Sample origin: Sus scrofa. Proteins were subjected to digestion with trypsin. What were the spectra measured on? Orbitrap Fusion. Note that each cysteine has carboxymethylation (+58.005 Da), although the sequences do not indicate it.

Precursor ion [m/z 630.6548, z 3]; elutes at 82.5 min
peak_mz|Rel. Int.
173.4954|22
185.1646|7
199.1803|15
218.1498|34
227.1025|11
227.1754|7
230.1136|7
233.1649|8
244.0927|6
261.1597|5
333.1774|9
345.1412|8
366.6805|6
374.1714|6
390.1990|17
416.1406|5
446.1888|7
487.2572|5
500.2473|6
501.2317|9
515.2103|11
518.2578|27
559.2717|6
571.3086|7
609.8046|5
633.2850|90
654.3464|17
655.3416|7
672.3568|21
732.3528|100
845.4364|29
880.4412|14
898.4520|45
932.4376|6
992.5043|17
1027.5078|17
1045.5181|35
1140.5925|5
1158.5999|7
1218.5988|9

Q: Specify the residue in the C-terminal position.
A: K (lysine).

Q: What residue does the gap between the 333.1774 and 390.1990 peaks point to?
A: The gap amounts to 57.0216; the matching residue is glycine (G) at residue mass 57.0215.

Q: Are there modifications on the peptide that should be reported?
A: Yes, the peptide bears deamidation on N15.

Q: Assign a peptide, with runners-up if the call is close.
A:
* ILTQDTPEFLVDQGN[+0.9840]AK 0.99

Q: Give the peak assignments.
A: 218.1498 y(2) +AK | 333.1774 y(3) +N[+0.9840] | 390.1990 y(4) +G | 518.2578 y(5) +Q | 633.2850 y(6) +D | 732.3528 y(7) +V | 366.6805 y(7)(2+) | 845.4364 y(8) +L | 992.5043 y(9) +F | 1218.5988 y(11) +PE | 609.8046 y(11)(2+) | 227.1754 b(2) +IL | 571.3086 b(5) +TQD | 672.3568 b(6) +T | 898.4520 b(8) +PE | 1045.5181 b(9) +F | 1158.5999 b(10) +L | 501.2317 y(5)-NH3 | 654.3464 b(6)-H2O | 880.4412 b(8)-H2O | 1027.5078 b(9)-H2O | 1140.5925 b(10)-H2O | 199.1803 a(2) | 227.1025 int(PE) | 230.1136 int(TQ) | 233.1649 int(FL-CO) | 244.0927 int(QD) | 261.1597 int(FL) | 345.1412 int(TQD) | 374.1714 int(PEF) | 416.1406 int(DQGN[+0.9840]) | 446.1888 int(TQDT) | 487.2572 int(PEFL)

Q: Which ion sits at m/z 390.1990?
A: Assignment for m/z 390.1990: y(4), i.e. the last 4 residues (GNAK), charge 1+.

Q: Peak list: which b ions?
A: b2, b5, b6, b8, b9 and b10.

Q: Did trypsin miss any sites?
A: No, none.

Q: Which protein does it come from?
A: BPI fold containing family B member 1 (BPIFB1, A0A4X1T1S8), residues 335 to 351.